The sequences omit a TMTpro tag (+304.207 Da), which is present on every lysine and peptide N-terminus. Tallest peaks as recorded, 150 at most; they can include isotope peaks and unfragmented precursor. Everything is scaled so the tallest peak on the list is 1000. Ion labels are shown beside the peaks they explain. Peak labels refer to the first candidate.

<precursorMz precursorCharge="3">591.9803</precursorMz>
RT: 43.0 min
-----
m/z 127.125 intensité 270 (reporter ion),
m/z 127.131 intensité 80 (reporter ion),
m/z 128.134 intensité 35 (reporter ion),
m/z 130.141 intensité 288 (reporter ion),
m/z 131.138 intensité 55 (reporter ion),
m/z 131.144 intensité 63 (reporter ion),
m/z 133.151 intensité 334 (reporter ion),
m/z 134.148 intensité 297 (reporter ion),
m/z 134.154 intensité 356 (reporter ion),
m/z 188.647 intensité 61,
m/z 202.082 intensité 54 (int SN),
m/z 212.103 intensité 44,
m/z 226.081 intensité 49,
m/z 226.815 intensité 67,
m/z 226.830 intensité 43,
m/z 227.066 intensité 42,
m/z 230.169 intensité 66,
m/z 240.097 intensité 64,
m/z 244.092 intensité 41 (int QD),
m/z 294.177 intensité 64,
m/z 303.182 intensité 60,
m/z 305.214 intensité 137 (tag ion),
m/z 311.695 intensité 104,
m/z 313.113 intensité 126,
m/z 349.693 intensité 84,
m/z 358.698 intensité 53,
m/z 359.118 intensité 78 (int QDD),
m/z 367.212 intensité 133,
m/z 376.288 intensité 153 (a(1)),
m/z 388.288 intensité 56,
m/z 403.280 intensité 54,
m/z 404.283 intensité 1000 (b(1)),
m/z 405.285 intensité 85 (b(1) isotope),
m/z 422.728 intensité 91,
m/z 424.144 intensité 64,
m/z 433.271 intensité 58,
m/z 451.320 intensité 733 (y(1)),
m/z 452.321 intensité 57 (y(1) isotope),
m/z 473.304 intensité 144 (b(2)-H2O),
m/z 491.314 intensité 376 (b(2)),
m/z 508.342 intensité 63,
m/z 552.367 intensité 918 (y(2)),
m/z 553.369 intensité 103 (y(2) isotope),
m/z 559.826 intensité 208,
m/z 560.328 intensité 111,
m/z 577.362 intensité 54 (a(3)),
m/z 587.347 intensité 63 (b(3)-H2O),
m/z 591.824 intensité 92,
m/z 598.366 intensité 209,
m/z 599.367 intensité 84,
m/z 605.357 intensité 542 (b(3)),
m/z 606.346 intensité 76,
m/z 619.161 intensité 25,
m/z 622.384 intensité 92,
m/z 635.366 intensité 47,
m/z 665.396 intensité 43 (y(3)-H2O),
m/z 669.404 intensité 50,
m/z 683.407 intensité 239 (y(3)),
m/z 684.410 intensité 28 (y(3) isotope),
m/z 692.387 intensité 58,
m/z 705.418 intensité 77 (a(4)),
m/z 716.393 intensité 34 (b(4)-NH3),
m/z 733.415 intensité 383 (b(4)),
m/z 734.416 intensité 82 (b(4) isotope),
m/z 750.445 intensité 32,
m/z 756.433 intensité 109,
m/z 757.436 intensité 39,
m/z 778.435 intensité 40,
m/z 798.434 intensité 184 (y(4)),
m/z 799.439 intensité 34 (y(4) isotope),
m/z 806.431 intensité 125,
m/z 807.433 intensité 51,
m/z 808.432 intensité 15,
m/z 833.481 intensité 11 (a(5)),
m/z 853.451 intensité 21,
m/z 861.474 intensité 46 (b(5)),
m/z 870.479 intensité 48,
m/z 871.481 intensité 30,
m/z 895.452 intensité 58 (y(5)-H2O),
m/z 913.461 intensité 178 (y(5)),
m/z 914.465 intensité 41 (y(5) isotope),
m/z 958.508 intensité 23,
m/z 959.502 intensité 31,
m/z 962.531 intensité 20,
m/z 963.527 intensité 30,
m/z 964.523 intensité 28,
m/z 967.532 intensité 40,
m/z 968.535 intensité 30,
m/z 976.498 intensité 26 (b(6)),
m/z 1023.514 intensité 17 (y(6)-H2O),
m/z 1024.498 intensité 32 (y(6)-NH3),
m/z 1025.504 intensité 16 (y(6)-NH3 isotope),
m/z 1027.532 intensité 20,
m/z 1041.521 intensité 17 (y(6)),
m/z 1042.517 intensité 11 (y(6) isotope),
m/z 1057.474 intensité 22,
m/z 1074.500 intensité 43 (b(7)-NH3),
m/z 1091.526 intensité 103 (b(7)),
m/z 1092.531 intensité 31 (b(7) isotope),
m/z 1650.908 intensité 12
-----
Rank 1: VSNQQDDMTK [confident]
Mods: only the fixed ones | Chemical formula: C61[13C]14H126N16[15N]4O26S | Calculated mass: 1772.9224 Da | Precursor error: -1.9 ppm | Bonds covered: 9 of 9 | Order taken from the database: none

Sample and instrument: The proteins underwent trypsin digestion. The experiment used Orbitrap Fusion Lumos as its mass spectrometer.